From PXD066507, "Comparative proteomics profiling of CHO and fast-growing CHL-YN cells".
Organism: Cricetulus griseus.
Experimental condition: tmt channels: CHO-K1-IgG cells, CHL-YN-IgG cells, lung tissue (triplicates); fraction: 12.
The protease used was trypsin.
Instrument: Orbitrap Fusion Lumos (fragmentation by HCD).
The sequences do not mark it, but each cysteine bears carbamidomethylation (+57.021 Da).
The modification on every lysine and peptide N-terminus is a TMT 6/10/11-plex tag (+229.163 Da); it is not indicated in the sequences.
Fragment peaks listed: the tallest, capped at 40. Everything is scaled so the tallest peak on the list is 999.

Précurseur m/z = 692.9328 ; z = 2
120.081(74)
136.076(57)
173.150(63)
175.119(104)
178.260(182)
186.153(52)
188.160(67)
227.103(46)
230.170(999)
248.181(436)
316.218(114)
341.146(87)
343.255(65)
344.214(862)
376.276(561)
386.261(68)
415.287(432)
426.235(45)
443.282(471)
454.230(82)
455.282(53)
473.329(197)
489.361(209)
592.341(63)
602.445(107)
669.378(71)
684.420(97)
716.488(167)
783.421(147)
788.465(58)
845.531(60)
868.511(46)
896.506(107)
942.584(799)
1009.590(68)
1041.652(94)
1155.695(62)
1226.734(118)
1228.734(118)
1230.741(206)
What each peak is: 227.103: internal-PE, 230.170: tag ion, 316.218: a1, 341.146: internal-PEN, 344.214: b1, 376.276: y1, 415.287: a2, 443.282: b2, 454.230: internal-PENL, 489.361: y2, 602.445: y3, 669.378: b4, 684.420: p-NH3 2+, 716.488: y4, 783.421: b5, 845.531: y5, 868.511: a6, 896.506: b6, 942.584: y6, 1009.590: b7, 1041.652: y7
Likeliest peptide: NVPENLLK (confident)
Mods: only the fixed ones
Theoretical neutral mass: 1383.8491 Da
Precursor error: +1.4 ppm
Matched intensity: 73%
Source protein: Aminoacyl tRNA synthase complex-interacting multifunctional protein 2 (AIMP2, Q9WVM7)